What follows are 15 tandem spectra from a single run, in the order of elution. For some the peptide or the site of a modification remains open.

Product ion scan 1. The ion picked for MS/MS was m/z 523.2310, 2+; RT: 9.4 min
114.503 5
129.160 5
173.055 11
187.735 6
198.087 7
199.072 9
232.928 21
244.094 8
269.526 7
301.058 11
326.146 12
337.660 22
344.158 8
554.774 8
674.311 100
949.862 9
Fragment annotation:
674.311,y6+
337.660,y6++
244.094,internal-GGE
Hits: {"EGAGGEGSPER": 0.60}
Neutral mass: 1044.447 Da

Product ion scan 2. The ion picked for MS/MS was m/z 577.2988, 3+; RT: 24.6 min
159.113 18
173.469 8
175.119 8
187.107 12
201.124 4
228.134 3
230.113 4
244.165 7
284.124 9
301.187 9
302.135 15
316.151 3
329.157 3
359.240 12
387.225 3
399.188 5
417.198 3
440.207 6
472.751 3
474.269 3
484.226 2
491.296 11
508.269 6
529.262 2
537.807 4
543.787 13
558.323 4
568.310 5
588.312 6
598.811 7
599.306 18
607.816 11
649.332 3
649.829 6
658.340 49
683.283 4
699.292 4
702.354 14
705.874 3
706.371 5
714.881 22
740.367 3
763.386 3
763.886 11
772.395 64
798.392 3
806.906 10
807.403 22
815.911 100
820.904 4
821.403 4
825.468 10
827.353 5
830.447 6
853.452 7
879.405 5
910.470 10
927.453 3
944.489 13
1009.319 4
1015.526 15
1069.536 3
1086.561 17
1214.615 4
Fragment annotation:
175.119,y1+ +R
359.240,y3+ +AL
474.269,y4+ +D
588.312,y5+ +N
702.354,y6+ +N
830.447,y7+ +K
944.489,y8+ +N
472.751,y8++
1015.526,y9+ +A
508.269,y9++
1086.561,y10+ +A
543.787,y10++
1214.615,y11+ +Q
607.816,y11++
658.340,y12++ +T
714.881,y13++ +L
772.395,y14++ +D
815.911,y15++ +S
187.107,b2+ +VS
302.135,b3+ +D
1069.536,y10-NH3+
598.811,y11-H2O++
599.306,y11-NH3++
649.332,y12-H2O++
649.829,y12-NH3++
705.874,y13-H2O++
706.371,y13-NH3++
763.386,y14-H2O++
763.886,y14-NH3++
806.906,y15-H2O++
807.403,y15-NH3++
284.124,b3-H2O+
159.113,a2+
230.113,internal-TQ
316.151,internal-SDL
417.198,internal-SDLT
Hits: {"VSDLTQAANKNNDALR": 0.99}
Mods: none; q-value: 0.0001; Neutral mass: 1728.875 Da; Order taken from the database: A14-L15

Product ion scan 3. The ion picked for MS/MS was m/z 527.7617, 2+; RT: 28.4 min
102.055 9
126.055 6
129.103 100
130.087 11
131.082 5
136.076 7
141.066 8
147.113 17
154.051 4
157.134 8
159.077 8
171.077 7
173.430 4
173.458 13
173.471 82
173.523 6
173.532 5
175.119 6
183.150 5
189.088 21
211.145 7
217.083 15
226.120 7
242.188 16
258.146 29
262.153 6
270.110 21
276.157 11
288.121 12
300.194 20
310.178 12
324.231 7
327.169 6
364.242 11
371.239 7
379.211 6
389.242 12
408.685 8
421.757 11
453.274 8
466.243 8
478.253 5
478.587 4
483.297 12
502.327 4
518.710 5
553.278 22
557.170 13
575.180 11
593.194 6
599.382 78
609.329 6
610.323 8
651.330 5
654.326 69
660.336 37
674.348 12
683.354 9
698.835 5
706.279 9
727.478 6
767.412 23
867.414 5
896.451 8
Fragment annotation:
175.119,y1+ +R
379.211,y3+ +GF
466.243,y4+ +S
553.278,y5+ +S
654.326,y6+ +T
767.412,y7+ +I
896.451,y8+ +E
159.077,b2+ +AS
288.121,b3+ +E
141.066,b2-H2O+
270.110,b3-H2O+
131.082,a2+
102.055,imm(E)
Hits: {"ASEITSSGFR": 0.99}
Mods: none; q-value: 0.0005; Neutral mass: 1053.509 Da; Order taken from the database: A1-S2, G8-F9

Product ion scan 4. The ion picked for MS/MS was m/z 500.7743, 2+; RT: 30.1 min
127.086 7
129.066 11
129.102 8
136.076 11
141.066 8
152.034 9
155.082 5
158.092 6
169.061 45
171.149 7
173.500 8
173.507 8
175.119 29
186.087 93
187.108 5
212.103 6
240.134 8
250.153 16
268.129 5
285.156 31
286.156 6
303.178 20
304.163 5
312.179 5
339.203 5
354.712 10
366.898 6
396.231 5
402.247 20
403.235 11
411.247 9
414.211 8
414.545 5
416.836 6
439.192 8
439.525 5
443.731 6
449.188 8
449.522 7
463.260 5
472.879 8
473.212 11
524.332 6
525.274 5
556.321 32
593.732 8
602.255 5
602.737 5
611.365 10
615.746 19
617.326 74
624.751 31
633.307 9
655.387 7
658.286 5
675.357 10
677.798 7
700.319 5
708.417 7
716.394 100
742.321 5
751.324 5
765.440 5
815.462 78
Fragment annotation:
175.119,y1+ +R
304.163,y2+ +E
617.326,y5+ +DVV
716.394,y6+ +V
815.462,y7+ +V
186.087,b2+ +GQ
285.156,b3+ +V
463.260,y8-H2O++
169.061,b2-NH3+
268.129,b3-NH3+
158.092,a2+
Hits: {"GQVVDVVER": 0.99}
Mods: none; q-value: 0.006; Neutral mass: 999.534 Da; Order taken from the database: G1-Q2, D5-V7

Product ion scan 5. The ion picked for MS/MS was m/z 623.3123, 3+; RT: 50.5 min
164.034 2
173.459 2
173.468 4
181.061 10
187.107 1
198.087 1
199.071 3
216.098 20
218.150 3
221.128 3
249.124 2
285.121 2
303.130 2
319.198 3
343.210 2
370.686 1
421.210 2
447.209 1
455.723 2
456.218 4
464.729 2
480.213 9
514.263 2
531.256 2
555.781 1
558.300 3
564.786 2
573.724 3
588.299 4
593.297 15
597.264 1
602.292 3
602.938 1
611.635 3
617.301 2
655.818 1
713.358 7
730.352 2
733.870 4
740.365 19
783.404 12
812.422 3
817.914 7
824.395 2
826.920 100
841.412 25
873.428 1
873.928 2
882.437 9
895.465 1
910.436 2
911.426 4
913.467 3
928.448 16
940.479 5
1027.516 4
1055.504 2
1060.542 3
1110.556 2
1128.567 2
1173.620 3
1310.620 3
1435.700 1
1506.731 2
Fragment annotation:
218.150,y2+ +AK
319.198,y3+ +T
480.213,y4+ +C(cm)
593.297,y5+ +I
740.365,y6+ +F
370.686,y6++
841.412,y7+ +T
421.210,y7++
940.479,y8+ +V
1055.504,y9+ +D
1310.620,y12+ +PGT
655.818,y12++
733.870,y13++ +R
783.404,y14++ +V
826.920,y15++ +S
216.098,b2+ +SQ
303.130,b3+ +S
558.300,b5+ +VR
928.448,b9+
464.729,b9++
1027.516,b10+ +V
514.263,b10++
1128.567,b11+ +T
564.786,b11++
817.914,y15-H2O++
882.437,y16-NH3++
198.087,b2-H2O+
199.071,b2-NH3+
285.121,b3-H2O+
910.436,b9-H2O+
911.426,b9-NH3+
455.723,b9-H2O++
456.218,b9-NH3++
1110.556,b11-H2O+
555.781,b11-H2O++
187.107,internal-SV
221.128,internal-TF-CO
249.124,internal-TF
343.210,internal-SVR
Hits: {"SQSVRPGTDVTFIC(cm)TAK": 0.99}
Mods: carboxymethylation on C14; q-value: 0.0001; Neutral mass: 1866.915 Da; Order taken from the database: S1-Q2, P6-T8, A16-K17

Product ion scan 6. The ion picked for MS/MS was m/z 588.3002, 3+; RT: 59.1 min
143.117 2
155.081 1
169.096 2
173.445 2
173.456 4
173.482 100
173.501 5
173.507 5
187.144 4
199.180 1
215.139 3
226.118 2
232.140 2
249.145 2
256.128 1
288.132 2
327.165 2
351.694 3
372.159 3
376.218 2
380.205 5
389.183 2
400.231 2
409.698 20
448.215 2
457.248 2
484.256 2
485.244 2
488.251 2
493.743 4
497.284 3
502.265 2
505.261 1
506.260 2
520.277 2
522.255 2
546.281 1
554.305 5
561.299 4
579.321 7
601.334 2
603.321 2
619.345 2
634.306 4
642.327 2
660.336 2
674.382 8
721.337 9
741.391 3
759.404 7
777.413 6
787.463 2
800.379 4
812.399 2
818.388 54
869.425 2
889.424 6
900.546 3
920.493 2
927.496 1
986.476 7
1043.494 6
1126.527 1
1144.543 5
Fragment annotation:
376.218,y4+
505.261,y5+ +E
634.306,y6+ +E
721.337,y7+ +S
818.388,y8+ +P
409.698,y8++
889.424,y9+ +A
986.476,y10+ +P
493.743,y10++
1043.494,y11+ +G
522.255,y11++
1144.543,y12+ +T
215.139,b2+ +LT
520.277,b5+ +FSA
619.345,b6+ +V
777.413,b8+ +TG
800.379,y8-H2O+
1126.527,y12-H2O+
502.265,b5-H2O+
601.334,b6-H2O+
759.404,b8-H2O+
927.496,b10-H2O+
187.144,a2+
155.081,internal-GP
169.096,internal-PA
226.118,internal-GPA
256.128,internal-TGP
327.165,internal-TGPA
Hits: {"LTFSAVTGPAPSEEAGTK": 0.99}
Mods: none; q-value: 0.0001; Neutral mass: 1761.879 Da; Order taken from the database: L1-T2, F3-A5, A15-K18

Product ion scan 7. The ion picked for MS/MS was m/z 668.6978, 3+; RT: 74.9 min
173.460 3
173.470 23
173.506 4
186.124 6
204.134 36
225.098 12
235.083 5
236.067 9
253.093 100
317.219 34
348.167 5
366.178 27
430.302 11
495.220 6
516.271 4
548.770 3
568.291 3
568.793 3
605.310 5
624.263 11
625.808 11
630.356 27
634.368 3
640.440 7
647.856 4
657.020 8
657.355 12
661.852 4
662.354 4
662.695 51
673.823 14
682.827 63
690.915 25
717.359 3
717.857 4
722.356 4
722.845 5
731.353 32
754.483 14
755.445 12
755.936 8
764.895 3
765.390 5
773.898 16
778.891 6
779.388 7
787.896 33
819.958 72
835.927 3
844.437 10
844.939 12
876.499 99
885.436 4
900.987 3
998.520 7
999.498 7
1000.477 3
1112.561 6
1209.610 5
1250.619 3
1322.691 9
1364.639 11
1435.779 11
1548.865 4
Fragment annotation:
204.134,y2+ +GK
317.219,y3+ +L
430.302,y4+ +I
640.440,y6+ +PI
754.483,y7+ +N
634.368,y11++
690.915,y12++ +I
819.958,y14++ +EE
876.499,y15++ +I
630.356,y16+++ +H
253.093,b2+ +DH
366.178,b3+ +I
495.220,b4+ +E
624.263,b5+ +E
568.291,b9++
625.808,b10++ +D
1364.639,b11+ +N
682.827,b11++
731.353,b12++ +P
787.896,b13++ +I
844.437,b14++ +I
900.987,b15++ +L
186.124,y2-H2O+
235.083,b2-H2O+
348.167,b3-H2O+
673.823,b11-H2O++
722.845,b12-NH3++
778.891,b13-H2O++
779.388,b13-NH3++
835.927,b14-NH3++
225.098,a2+
662.695,precursor-H2O+++
568.793,b9++ M+1
844.939,b14++ M+1
Hits: {"DHIEEIRLEDNPIILGK": 0.99}
Mods: none; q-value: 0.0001; Neutral mass: 2003.072 Da; Order taken from the database: R7-E9, G16-K17

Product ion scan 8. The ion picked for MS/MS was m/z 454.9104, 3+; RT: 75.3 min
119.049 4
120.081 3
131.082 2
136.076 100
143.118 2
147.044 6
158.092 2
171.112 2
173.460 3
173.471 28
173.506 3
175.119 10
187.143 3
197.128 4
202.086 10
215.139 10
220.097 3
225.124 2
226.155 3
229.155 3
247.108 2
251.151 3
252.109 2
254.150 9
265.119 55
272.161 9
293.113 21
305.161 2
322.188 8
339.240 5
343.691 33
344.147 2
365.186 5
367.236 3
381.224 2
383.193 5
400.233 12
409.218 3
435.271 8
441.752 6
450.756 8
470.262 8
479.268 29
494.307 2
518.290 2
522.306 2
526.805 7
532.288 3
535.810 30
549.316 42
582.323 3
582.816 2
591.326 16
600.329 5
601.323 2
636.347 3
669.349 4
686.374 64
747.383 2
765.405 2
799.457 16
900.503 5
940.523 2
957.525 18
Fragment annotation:
175.119,y1+ +R
322.188,y2+ +F
435.271,y3+ +L
549.316,y4+ +N
686.374,y5+ +H
343.691,y5++
799.457,y6+ +I
400.233,y6++
900.503,y7+ +T
450.756,y7++
957.525,y8+ +G
479.268,y8++
535.810,y9++ +L
600.329,y10++ +E
293.113,b2+ +YE
158.092,y1-NH3+
305.161,y2-NH3+
532.288,y4-NH3+
669.349,y5-NH3+
441.752,y7-H2O++
470.262,y8-H2O++
526.805,y9-H2O++
591.326,y10-H2O++
265.119,a2+
143.118,internal-LG-CO
171.112,internal-LG
187.143,internal-TI-CO
197.128,internal-TI-H2O
215.139,internal-TI
251.151,internal-IH
252.109,internal-HN
254.150,internal-LGT-H2O
272.161,internal-LGT
409.218,internal-GTIH
120.081,imm(F)
136.076,imm(Y)
Hits: {"YELGTIHNLFR": 0.99}
Mods: none; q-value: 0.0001; Neutral mass: 1361.709 Da; Order taken from the database: none

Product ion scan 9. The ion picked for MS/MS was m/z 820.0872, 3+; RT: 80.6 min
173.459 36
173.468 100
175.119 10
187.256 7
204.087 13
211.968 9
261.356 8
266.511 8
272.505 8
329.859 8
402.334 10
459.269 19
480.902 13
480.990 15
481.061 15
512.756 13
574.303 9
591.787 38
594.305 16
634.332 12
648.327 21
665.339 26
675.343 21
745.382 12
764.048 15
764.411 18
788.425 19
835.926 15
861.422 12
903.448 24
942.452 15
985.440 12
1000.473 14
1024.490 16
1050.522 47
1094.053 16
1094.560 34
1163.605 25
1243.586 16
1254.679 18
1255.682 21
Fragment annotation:
175.119,y1+ +R
459.269,y4+ +GNL
574.303,y5+ +D
675.343,y6+ +T
788.425,y7+ +I
903.448,y8+ +D
1050.522,y9+ +F
1163.605,y10+ +I
1094.053,y20++
591.787,b12++
648.327,b13++ +I
835.926,b16++ +IFD
1094.560,y20++ M+1
Hits: {"AVTPAHPANHADIIFDITDGNLR": 0.90}
Mods: none; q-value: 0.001; Neutral mass: 2457.240 Da; Order taken from the database: A1-T3, P4-D12, G20-L22

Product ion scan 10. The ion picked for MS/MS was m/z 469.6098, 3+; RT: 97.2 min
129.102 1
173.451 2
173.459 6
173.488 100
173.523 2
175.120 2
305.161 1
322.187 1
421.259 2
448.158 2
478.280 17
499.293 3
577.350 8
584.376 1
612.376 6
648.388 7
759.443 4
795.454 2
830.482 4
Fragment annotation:
175.120,y1+ +R
322.187,y2+ +F
421.259,y3+ +V
478.280,y4+ +G
577.350,y5+ +V
648.388,y6+ +A
795.454,y7+ +F
499.293,b5+
612.376,b6+ +I
759.443,b7+ +F
830.482,b8+ +A
305.161,y2-NH3+
Hits: {"DKGVVIFAVGVFR": 0.99}
Mods: none; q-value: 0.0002; Neutral mass: 1405.808 Da; Order taken from the database: D1-V5

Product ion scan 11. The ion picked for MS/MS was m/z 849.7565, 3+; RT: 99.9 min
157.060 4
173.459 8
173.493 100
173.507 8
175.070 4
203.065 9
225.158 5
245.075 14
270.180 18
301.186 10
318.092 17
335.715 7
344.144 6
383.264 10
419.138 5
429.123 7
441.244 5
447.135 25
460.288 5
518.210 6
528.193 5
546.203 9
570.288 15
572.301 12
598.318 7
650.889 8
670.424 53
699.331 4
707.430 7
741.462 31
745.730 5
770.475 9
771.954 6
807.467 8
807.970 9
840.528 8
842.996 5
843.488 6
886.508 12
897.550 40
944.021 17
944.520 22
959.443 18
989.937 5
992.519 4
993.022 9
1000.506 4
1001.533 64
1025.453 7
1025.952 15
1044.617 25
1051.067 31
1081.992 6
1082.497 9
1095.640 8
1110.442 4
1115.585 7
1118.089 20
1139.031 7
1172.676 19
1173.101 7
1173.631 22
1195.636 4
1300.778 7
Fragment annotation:
460.288,y4+
670.424,y6+ +PL
335.715,y6++
741.462,y7+ +A
840.528,y8+ +V
897.550,y9+ +G
1044.617,y10+ +F
1172.676,y11+ +Q
1300.778,y12+ +K
650.889,y12++
707.430,y13++ +L
771.954,y14++ +E
807.467,y15++ +A
842.996,y16++ +A
886.508,y17++ +S
944.021,y18++ +D
1001.533,y19++ +D
1051.067,y20++ +V
1115.585,y21++ +E
1173.101,y22++ +D
203.065,b2+ +SD
318.092,b3+ +D
447.135,b4+ +E
546.203,b5+ +V
992.519,y19-H2O++
993.022,y19-NH3++
429.123,b4-H2O+
528.193,b5-H2O+
175.070,a2+
419.138,a4+
518.210,a5+
245.075,internal-DE
344.144,internal-DEV
807.970,y15++ M+1
944.520,y18++ M+1
Hits: {"SDDEVDDSAAELKQFGVAPLTIAR": 0.99}
Mods: none; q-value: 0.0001; Neutral mass: 2546.248 Da; Order taken from the database: S1-D2, P19-L20, T21-R24

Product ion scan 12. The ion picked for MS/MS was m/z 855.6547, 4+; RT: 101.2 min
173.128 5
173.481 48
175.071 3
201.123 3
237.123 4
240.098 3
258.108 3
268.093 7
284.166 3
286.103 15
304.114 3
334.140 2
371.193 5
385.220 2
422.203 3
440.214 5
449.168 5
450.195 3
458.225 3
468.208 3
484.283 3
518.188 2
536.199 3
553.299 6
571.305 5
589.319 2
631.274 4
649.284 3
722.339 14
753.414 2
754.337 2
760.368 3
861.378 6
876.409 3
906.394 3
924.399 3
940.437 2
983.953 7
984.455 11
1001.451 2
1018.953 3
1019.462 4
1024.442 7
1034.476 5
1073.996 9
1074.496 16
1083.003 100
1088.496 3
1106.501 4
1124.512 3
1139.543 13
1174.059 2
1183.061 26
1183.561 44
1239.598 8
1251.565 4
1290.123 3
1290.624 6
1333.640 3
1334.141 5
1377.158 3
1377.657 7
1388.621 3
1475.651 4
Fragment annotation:
385.220,y3+ +THK
484.283,y4+ +V
861.378,y7+ +SC(cm)E
1024.442,y8+ +Y
1251.565,y10+ +NL
1388.621,y11+ +H
1475.651,y12+ +S
876.409,y14++ +YL
940.437,y15++ +Q
983.953,y16++ +S
1034.476,y17++ +T
1083.003,y18++ +P
722.339,y18+++
1139.543,y19++ +L
1183.061,y20++ +S
1239.598,y21++ +L
1290.123,y22++ +T
1333.640,y23++ +S
1377.158,y24++ +S
304.114,b3+ +DST
1073.996,y18-H2O++
1074.496,y18-NH3++
1174.059,y20-H2O++
286.103,b3-H2O+
449.168,b4-H2O+
536.199,b5-H2O+
649.284,b6-H2O+
924.399,b9-H2O+
1124.512,b11-H2O+
175.071,a2+
173.128,internal-SL-CO
201.123,internal-SL
984.455,y16++ M+1
1183.561,y20++ M+1
1290.624,y22++ M+1
1334.141,y23++ M+1
1377.657,y24++ M+1
Hits: {"DSTYSLSSTLSLPTSQYLSHNLYSC(cm)EVTHK": 0.99}
Mods: carboxymethylation on C25; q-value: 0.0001; Neutral mass: 3418.590 Da; Order taken from the database: D1-T3, Y4-L6, Y17-L18, N21-L22, S24-E26, T28-K30

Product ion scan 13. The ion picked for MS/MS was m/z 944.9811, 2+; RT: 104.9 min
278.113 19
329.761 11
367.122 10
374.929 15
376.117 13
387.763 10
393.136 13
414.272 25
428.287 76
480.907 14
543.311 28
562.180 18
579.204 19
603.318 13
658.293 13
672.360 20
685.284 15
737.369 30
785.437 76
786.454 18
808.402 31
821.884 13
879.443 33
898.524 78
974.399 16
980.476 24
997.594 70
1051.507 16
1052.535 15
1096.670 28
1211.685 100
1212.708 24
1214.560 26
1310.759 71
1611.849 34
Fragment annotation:
428.287,y4+
543.311,y5+ +D
672.360,y6+ +E
785.437,y7+ +L
898.524,y8+ +I
997.594,y9+ +V
1096.670,y10+ +V
1211.685,y11+ +D
1310.759,y12+ +V
1611.849,y15+ +DGE
278.113,b2+ +YN
393.136,b3+ +D
579.204,b5+ +GE
376.117,b3-NH3+
562.180,b5-NH3+
974.399,b9-NH3+
Hits: {"YNDGEVDVVILEDPLAK": 0.99}
Mods: none; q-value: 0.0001; Neutral mass: 1887.948 Da; Order taken from the database: Y1-N2, G4-E5, P14-K17

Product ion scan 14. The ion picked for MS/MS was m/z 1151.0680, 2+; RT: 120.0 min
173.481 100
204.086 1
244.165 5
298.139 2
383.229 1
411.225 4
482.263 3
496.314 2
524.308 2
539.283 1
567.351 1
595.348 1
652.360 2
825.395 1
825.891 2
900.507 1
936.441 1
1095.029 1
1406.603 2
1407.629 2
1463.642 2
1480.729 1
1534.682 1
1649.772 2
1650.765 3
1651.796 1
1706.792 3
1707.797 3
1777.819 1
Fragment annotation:
244.165,y2+ +PK
936.441,y8+
1649.772,y15+
825.395,y15++
1706.792,y16+ +G
1777.819,y17+ +A
411.225,b4+
524.308,b5+ +L
595.348,b6+ +A
652.360,b7+ +G
1534.682,y14-H2O+
383.229,a4+
496.314,a5+
567.351,a6+
825.891,y15++ M+1
1650.765,y15+ M+1
1707.797,y16+ M+1
Hits: {"IPEALAGPPSDFGLFLSDDDPK": 0.90}
Mods: none; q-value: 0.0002; Neutral mass: 2300.121 Da; Order taken from the database: I1-A4, P8-L14, F15-D20, P21-K22

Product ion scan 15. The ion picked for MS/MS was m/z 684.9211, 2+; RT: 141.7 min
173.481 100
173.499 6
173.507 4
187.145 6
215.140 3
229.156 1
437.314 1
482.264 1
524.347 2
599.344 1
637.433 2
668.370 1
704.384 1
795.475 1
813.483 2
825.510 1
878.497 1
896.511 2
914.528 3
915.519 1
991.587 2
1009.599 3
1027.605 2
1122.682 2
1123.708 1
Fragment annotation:
229.156,y2+ +IP
215.140,b2+ +TI
704.384,b7+
914.528,b9+ +PL
1027.605,b10+ +L
437.314,y4-H2O+
599.344,b6-H2O+
896.511,b9-H2O+
1009.599,b10-H2O+
1122.682,b11-H2O+
187.145,a2+
Hits: {"TITTTVSPLLLIP": 0.90}
Mods: none; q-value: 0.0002; Neutral mass: 1367.828 Da; Order taken from the database: T1-I2, T3-S7, P8-L9, I12-P13

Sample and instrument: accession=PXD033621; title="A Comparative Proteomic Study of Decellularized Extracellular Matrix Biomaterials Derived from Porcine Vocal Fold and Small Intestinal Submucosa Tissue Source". The sample was taken from Sus scrofa. Sample conditions: material: small intestinal submucosa; treatment: decellularized (commercial). Enzyme used for proteolysis: trypsin. The experiment used Orbitrap Fusion as its mass spectrometer.